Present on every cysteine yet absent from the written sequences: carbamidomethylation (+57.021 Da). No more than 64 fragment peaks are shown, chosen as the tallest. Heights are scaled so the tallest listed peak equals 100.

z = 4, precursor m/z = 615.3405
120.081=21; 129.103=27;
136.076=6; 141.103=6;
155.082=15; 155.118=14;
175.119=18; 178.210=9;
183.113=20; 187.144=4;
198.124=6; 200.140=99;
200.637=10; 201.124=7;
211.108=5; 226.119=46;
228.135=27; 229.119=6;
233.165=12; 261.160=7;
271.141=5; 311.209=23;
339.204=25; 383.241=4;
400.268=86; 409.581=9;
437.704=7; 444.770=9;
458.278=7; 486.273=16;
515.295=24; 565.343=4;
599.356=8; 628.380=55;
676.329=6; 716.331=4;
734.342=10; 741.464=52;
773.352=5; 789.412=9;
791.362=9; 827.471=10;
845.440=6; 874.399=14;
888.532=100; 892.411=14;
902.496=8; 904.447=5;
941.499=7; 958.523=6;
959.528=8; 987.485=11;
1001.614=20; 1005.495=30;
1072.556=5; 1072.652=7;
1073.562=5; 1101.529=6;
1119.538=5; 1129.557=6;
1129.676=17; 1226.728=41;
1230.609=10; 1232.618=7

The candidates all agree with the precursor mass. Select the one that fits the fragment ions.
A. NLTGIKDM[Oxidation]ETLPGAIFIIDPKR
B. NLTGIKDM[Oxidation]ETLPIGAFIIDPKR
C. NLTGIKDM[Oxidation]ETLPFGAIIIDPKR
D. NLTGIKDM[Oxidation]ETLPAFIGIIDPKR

Answer: A
How many b and y ions does each candidate match? 17 for A, 15 for B, 13 for C and 13 for D.

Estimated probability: 99%
Explained peaks: 175.119 [y1], 400.268 [y3], 200.637 [y3^2+], 515.295 [y4], 628.380 [y5], 741.464 [y6], 888.532 [y7], 444.770 [y7^2+], 1001.614 [y8], 1072.652 [y9], 1129.676 [y10], 565.343 [y10^2+], 1226.728 [y11], 409.581 [y11^3+], 228.135 [b2], 1119.538 [b10], 1232.618 [b11], 383.241 [y3-NH3], 211.108 [b2-NH3], 1101.529 [b10-H2O], 200.140 [a2], 155.082 [PG internal], 201.124 [ID-CO internal], 226.119 [PGA internal], 229.119 [ID internal], 233.165 [IF-CO internal], 261.160 [IF internal], 339.204 [LPGA internal], 486.273 [PGAIF internal], 599.356 [PGAIFI internal], 120.081 [immonium F]